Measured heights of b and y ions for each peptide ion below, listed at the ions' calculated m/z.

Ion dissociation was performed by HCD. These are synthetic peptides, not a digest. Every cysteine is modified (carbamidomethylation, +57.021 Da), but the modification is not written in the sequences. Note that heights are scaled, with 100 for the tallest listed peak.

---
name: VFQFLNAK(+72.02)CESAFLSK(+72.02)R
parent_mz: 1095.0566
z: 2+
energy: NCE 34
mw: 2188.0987
mz_array: [175.1190,247.1441,375.2027,375.2350,462.2671,575.3511,722.4196,793.4567,880.4887,1009.5313,1727.8462]
intensity_array: [100,34,69,13,64,23,24,13,42,37,24]
annotation: ["y1","b2","b3","y2","y3","y4","y5","y6","y7","y8","b14"]

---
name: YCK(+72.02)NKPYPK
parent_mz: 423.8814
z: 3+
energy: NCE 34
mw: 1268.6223
mz_array: [147.1128,244.1656,252.6445,262.6123,407.2289,473.7715,504.2816,632.3766,746.4196,863.4080]
intensity_array: [44,100,4,3,12,9,27,6,8,5]
annotation: ["y1","y2","y4^2","b3^2","y3","y7^2","y4","y5","y6","b6"]

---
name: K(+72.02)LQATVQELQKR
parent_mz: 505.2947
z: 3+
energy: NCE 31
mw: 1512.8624
mz_array: [175.1190,216.1399,303.2139,307.6790,314.2074,401.2325,431.2725,442.2660,450.7667,501.2906,513.3031,536.8091,542.3058,544.3566,600.8384,614.3508,657.3804,673.3992,713.4192,801.4577,841.4778,900.5261,1001.5738,1072.6110]
intensity_array: [100,9,4,2,13,11,9,14,3,17,5,19,2,12,36,8,10,29,1,29,1,12,12,6]
annotation: ["y1","y3^2","y2","b5^2","b2","y6^2","y3","b3","y7^2","y8^2","b4","y9^2","b9^2","y4","y10^2","b5","y11^2","y5","b6","y6","b7","y7","y8","y9"]

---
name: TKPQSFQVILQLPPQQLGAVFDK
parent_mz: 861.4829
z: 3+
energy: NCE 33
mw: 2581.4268
mz_array: [147.1128,228.1343,230.1499,262.1397,327.2027,409.2082,409.2138,458.7480,515.2900,542.2933,551.7982,579.3137,600.3246,636.3351,749.4192,817.4203,877.4778,916.4887,917.5147,1005.5364,1029.5728,1102.5891,1142.6569,1199.6418,1270.7155,1383.7994]
intensity_array: [22,14,10,10,6,13,13,7,5,7,7,4,57,11,6,7,5,29,17,5,28,20,11,100,13,9]
annotation: ["y1","b4^2","b2","y2","b3","y3","b7^2","b8^2","b9^2","b5","y10^2","y5","y11^2","y6","y7","b7","y8","b8","b16^2","y9","b9","y10","b10","y11","b11","b12"]

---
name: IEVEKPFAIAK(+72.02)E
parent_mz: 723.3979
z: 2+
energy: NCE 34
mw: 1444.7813
mz_array: [148.0604,243.1339,342.2024,348.1765,419.2137,457.7527,471.2449,488.2791,514.2947,532.2977,599.3399,696.3926,843.4611,847.4560,914.4982,975.5510,1027.5823,1098.6194,1104.5935,1203.6620,1332.7046]
intensity_array: [14,72,19,100,19,2,18,3,2,2,11,3,8,13,31,8,32,32,8,17,4]
annotation: ["y1","b2","b3","y2","y3","b8^2","b4","y8^2","b9^2","y4","b5","b6","b7","y7","b8","y8","b9","b10","y9","y10","y11"]

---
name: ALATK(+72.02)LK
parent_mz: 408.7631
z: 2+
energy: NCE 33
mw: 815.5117
mz_array: [147.1128,185.1284,256.1656,260.1969,460.3130,561.3607,632.3978,745.4818]
intensity_array: [39,54,5,34,39,35,100,7]
annotation: ["y1","b2","b3","y2","y3","y4","y5","y6"]

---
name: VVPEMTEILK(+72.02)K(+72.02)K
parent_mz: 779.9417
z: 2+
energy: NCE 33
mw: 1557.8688
mz_array: [147.1128,199.1441,347.2289,547.3450,660.4291,680.8732,773.5131,902.5557,1003.6034,1012.5383,1134.6439,1263.6865,1360.7393]
intensity_array: [88,25,82,67,45,75,41,38,80,43,100,52,43]
annotation: ["y1","b2","y2","y3","y4","y10^2","y5","y6","y7","b9","y8","y9","y10"]

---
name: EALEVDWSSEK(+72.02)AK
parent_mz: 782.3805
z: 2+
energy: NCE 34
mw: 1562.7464
mz_array: [147.1128,201.0870,218.1499,314.1711,418.2660,443.2137,547.3086,634.3406,721.3727,907.4520,1022.4789,1121.5474,1250.5900,1363.6740]
intensity_array: [6,76,10,27,35,22,11,33,64,55,100,54,37,9]
annotation: ["y1","b2","y2","b3","y3","b4","y4","y5","y6","y7","y8","y9","y10","y11"]